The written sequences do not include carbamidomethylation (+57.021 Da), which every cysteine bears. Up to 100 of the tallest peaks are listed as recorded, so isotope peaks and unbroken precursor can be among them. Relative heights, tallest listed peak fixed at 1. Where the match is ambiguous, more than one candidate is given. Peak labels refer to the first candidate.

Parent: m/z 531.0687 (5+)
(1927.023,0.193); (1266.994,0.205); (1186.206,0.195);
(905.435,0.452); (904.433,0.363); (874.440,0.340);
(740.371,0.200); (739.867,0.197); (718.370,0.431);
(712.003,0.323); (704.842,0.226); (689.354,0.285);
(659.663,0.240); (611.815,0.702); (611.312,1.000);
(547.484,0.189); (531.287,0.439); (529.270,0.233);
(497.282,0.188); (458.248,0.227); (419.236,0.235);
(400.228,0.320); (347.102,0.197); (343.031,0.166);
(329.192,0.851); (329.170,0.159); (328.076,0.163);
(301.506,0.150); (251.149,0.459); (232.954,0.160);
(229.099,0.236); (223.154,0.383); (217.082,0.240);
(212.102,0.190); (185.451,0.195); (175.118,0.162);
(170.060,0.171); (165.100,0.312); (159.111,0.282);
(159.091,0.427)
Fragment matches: y1 at 175.118; y3 at 329.192; y3^2+ at 165.100; y4 at 400.228; y5 at 529.270; y8 at 904.433; b2 at 251.149; b4 at 419.236; b17^2+ at 874.440; a2 at 223.154
First choice: HLPANAEVTHLDGVGHVPMFEAPGR
Posterior probability: 90%
Modified residues: none; Calculated mass: 2650.3074 Da; Mass error: -0.1 ppm; Intensity explained: 30%; Bond coverage: 7 of 24; Source protein: Hydrolase, alpha/beta fold family protein, putative (MSMEG_1655, A0QSZ4); Residues: 235-259; Neutral mass: 2650.307 Da; Residues whose order the peaks leave open: H1-L2, P3-A4, N5-V17, P18-F20, P23-G24

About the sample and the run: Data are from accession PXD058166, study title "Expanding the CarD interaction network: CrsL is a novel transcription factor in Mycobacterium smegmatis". Derived from Mycolicibacterium smegmatis. Sample details: material: cells; genotype: ApeB-FLAG; treatment: anhydrotetracycline induction; dose: 10 ng/mL anhydrotetracycline; time: stationary phase (24 h); medium: Middlebrook 7H9 with 0.2% glycerol and 0.05% Tween 80; extract: anti-FLAG immunoprecipitation eluate. Digestion enzyme: trypsin. Measured on Orbitrap Fusion Lumos (HCD).